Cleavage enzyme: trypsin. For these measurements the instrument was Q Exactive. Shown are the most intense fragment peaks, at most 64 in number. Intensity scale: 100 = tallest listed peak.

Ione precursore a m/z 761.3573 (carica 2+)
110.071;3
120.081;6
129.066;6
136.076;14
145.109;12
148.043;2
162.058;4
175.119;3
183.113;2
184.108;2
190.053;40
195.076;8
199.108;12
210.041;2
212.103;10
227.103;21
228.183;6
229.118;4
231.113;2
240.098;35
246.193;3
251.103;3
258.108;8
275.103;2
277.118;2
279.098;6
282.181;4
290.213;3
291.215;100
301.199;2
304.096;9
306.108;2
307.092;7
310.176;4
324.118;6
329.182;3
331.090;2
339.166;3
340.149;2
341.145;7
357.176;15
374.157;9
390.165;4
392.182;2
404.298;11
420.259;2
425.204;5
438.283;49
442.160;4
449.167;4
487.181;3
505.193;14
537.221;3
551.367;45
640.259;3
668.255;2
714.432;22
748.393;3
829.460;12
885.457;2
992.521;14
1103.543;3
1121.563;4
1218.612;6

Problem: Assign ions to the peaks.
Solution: y1 (291.215), y2 (438.283), y3 (551.367), b1 (190.053), b2-CH4SO (240.098), y4 (714.432), int(PE) (227.103), y6 (992.521), int(PEYD) (505.193), imm(Y) (136.076), int(PE-CO) (199.108), y5 (829.460), cleaved tag (145.109), int(NP) (212.103), b2 (304.096), int(NPE) (341.145), imm(F) (120.081), int(YD) (279.098), y8 (1218.612), int(YDY) (442.160), a1 (162.058), int(PEY) (390.165), y7 (1121.563), y7-H2O (1103.543), int(YD-CO) (251.103), int(NP-CO) (184.108), int(DYL) (392.182), int(PEYDY) (668.255)

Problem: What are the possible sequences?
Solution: (+42.01)-M(+15.99)NPEYDYLFK(+144.10)
Certainty: 0.99
Other candidates: none close